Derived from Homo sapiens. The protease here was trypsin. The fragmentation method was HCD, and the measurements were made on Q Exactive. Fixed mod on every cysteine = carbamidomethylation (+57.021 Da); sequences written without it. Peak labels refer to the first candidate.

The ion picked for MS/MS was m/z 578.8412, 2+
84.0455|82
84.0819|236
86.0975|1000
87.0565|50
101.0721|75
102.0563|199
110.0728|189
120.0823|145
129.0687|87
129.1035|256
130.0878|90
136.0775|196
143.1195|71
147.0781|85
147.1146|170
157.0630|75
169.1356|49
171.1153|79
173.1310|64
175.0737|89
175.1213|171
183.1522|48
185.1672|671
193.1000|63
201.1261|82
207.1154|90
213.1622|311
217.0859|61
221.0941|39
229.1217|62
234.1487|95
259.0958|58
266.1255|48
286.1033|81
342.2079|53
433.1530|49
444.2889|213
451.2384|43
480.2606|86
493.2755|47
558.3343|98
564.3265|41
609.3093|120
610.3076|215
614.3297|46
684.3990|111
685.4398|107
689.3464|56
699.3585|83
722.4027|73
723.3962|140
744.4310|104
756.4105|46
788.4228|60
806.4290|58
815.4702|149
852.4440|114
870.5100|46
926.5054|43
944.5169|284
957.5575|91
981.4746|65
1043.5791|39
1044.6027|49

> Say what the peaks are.
147.11 → y1 +K
234.15 → y2 +S
444.29 → y4 +PI
558.33 → y5 +N
744.43 → y7 +SV
815.47 → y8 +A
944.52 → y9 +E
1043.58 → y10 +V
213.16 → b2 +IV
342.21 → b3 +E
129.10 → y1-18
130.09 → y1-17
926.51 → y9-18
185.17 → a2
173.13 → IS-28 internal
201.13 → IS internal
229.12 → VE internal
84.05 → immonium E-18
84.08 → immonium K-17
86.10 → immonium L/I
87.06 → immonium N
102.06 → immonium E

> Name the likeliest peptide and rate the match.
1) IVEASVNPISK - 99%

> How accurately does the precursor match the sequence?
The error is +15.5 ppm relative to the theoretical m/z of 578.8322.

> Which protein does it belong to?
Erbin (ERBIN, Q96RT1), residues 119 to 129.

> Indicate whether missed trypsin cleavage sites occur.
The peptide contains none.